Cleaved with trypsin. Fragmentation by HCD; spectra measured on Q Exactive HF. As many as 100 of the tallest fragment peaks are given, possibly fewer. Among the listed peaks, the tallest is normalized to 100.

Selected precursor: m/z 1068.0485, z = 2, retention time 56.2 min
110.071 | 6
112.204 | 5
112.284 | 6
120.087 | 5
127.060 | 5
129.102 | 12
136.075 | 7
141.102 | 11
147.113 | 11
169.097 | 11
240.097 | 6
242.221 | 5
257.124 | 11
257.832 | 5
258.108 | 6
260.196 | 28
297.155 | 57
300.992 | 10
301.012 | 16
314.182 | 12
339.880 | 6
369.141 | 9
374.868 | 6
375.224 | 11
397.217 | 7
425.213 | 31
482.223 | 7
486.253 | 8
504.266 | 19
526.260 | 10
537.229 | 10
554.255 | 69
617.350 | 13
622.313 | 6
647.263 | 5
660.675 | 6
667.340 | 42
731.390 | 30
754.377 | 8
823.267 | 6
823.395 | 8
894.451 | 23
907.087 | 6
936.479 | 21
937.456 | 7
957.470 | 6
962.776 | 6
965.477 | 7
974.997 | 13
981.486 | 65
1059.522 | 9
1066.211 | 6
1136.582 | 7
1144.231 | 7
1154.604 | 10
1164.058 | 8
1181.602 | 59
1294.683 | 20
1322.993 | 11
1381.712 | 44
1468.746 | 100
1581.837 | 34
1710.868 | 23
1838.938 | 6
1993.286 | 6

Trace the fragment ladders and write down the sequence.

Precursor m/z = 1068.0485, charge = 2+, neutral mass = 2134.082 Da.

y series, reading in from the C-terminus, initial value water plus a proton (19.018):
y1 147.113: +128.095 = K
y2 260.196: +113.083 = L/I
y3 375.224: +115.028 = D
y4 504.266: +129.042 = E
y5 617.350: +113.084 = L/I
y6 731.390: +114.040 = N
y7 894.451: +163.061 = Y
y8 981.486: +87.035 = S
y? 1181.602: +200.116 = a gap that may be L/I + S, or T + V (this step gives no order)
y? 1294.683: +113.081 = L/I
y? 1381.712: +87.029 = S
y? 1468.746: +87.034 = S
y? 1581.837: +113.091 = L/I
y? 1710.868: +129.031 = E
y? 1838.938: +128.070 = Q
Going from the last y ion to the whole peptide (MH+): 296.15 = an open gap

b ladder, starting at 1.007 for a proton, read from the N-terminus:
b2 169.097: +168.090 = a gap that may be A + P (this step gives no order)
b3 297.155: +128.058 = Q
b4 425.213: +128.058 = Q
b5 554.255: +129.042 = E
b6 667.340: +113.085 = L/I
b7 754.377: +87.037 = S
b? 1154.604: +400.227 = an open gap

From these steps alone: <gap 168.090>QQELSSL<gap 200.116>SYNLEDLK. Read L as L or I.

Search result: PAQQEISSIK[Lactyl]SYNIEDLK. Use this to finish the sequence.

- PA: calculated 168.090, observed 168.090
- K[Lactyl]: calculated 200.116, observed 200.116
Whole peptide: calculated 2134.079 Da, measured 2134.082.

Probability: 0.90
Assignments: y1-18 = 129.102 | imm Y = 136.075 | a2 = 141.102 | y1 = 147.113 | b2 = 169.097 | int QE-18 = 240.097 | int QQ = 257.124 | int QE = 258.108 | y2 = 260.196 | b3 = 297.155 | y3 = 375.224 | a4 = 397.217 | b4 = 425.213 | y4-18 = 486.253 | y4 = 504.266 | a5 = 526.260 | b5-17 = 537.229 | b5 = 554.255 | y5 = 617.350 | b6 = 667.340 | y6 = 731.390 | b7 = 754.377 | b8-18 = 823.395 | y7 = 894.451 | b9-18 = 936.479 | b9-17 = 937.456 | y16-18^2+ = 974.997 | y8 = 981.486 | precursor-17^2+ = 1059.522 | b10-18 = 1136.582 | b10 = 1154.604 | y9 = 1181.602 | y10 = 1294.683 | y11 = 1381.712 | y12 = 1468.746 | y13 = 1581.837 | y14 = 1710.868 | y15 = 1838.938